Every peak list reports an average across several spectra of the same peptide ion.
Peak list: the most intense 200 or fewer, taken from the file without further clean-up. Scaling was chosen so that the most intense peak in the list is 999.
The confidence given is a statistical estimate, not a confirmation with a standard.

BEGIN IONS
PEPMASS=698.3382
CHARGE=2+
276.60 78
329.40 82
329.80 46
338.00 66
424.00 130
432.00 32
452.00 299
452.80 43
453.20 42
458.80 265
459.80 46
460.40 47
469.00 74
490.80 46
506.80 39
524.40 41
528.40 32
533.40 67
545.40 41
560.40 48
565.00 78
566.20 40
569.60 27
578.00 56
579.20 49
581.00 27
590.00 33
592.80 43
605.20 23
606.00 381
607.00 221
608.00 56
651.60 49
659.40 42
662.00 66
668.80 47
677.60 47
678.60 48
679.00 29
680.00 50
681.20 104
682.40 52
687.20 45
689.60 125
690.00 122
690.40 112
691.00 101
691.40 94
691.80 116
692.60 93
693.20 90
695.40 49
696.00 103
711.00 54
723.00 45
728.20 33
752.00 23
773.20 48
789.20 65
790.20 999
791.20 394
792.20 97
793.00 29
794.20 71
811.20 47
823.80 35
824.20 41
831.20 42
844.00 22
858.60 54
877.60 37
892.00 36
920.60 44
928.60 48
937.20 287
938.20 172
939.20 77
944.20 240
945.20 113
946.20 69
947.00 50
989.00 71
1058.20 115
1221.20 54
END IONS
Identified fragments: 338.00 -> y2+, 452.00 -> y3+, 565.00 -> y4+, 693.20 -> y5+, 790.20 -> y6+, 937.20 -> y7+, 329.80 -> b3+, 458.80 -> b4+, 606.00 -> b5+, 831.20 -> b7+, 944.20 -> b8+, 1058.20 -> b9+, 1221.20 -> b10+, 773.20 -> y6-NH3+, 690.00 -> precursor-NH3++, 459.80 -> b4+ 13C, 791.20 -> y6+ 13C, 938.20 -> y7+ 13C, 945.20 -> b8+ 13C
Candidate peptides:
  Q[Gln->pyro-Glu]AFEFPQINYR	0.99
Modified residues: cyclisation to pyroglutamate on Q1
Elemental formula: C66H90N16O18
Calculated mass: 1394.6619 Da
Intensity explained: 50%
Bonds covered: 8 of 10
Protein: Retinoid isomerohydrolase (rpe65a, Q6PBW5)
Position in protein: 414-424
Species: Danio rerio
Order not fixed by the main ion series: Q1-F3

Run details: Sample from Danio rerio. The fragmentation method was CID. Fragment masses are of low resolution, good to about 0.5 m/z.